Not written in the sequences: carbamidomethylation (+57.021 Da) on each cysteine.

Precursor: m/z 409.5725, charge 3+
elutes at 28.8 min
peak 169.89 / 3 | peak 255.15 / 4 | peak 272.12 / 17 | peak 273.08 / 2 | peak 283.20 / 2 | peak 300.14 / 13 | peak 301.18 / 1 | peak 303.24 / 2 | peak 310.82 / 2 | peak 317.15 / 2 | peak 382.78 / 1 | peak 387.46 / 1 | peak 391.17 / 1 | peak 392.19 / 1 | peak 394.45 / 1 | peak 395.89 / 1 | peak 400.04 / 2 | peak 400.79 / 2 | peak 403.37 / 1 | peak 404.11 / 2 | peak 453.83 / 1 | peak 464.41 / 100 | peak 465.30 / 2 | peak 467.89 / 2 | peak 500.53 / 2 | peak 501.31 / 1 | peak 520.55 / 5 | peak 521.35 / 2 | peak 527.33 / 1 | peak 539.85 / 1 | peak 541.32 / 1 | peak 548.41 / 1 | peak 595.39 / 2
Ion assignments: 464.41 (y8++); 300.14 (b2+); 272.12 (a2+)
Hits:
* WIPPLGYRPK, good, 90%
Modified residues: none; Molecular formula: C61H91N15O12; Error: -1.2 ppm; Matched intensity: 71%; Bonds covered: 1 of 9; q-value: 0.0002; Neutral mass: 1225.696 Da; Order not shown by the fragments: W1-I2, P3-K10

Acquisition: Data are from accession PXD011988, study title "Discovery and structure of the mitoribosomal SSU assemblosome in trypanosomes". In terms of species, the sample is from Trypanosoma brucei brucei TREU927. Recorded for this sample: strain: TREU927; material: affinity-purified mitoribosomal small subunit assembly intermediate. Enzyme: trypsin. The data come from LTQ Orbitrap Elite. Fragment masses are of low resolution, good to about 0.5 m/z.